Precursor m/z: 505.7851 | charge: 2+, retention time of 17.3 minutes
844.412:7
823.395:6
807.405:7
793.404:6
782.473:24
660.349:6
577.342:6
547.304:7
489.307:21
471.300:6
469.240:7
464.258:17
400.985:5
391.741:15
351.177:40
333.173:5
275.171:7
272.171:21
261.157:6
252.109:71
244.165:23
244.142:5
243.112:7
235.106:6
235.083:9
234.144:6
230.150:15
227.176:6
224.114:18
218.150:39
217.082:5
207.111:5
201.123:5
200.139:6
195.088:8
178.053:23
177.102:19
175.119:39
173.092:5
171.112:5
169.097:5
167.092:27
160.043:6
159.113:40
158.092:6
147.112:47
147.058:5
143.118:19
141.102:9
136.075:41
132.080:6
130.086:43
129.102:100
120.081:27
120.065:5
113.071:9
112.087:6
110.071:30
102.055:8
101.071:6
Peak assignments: {"147.112": "y(1) +K", "218.150": "y(2) +A", "333.173": "y(3) +D", "547.304": "y(5) +LT", "252.109": "b(2) +[+57.0215]-GH", "351.177": "b(3) +V", "464.258": "b(4) +I", "577.342": "b(5) +L", "129.102": "y(1)-H2O", "130.086": "y(1)-NH3", "200.139": "y(2)-H2O", "201.123": "y(2)-NH3", "224.114": "a(2)", "110.071": "imm. H"}
Top candidate: [+57.0215]-GHVILTDAK, probability 0.40; alternatively GH[+57.0215]VILTDAK, probability 0.35; alternatively something unlisted, probability 0.25
Neutral mass: 1009.556 Da

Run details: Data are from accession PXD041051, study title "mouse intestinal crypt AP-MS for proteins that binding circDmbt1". Sampled organism(s): Mus musculus. Sample details: material: intestinal crypt protein extract; treatment: circDmbt1 RNA probe pull-down; extract: biotin RNA probe pull-down eluate. The protease here was trypsin. The instrument in this experiment was Q Exactive; ions were fragmented by HCD.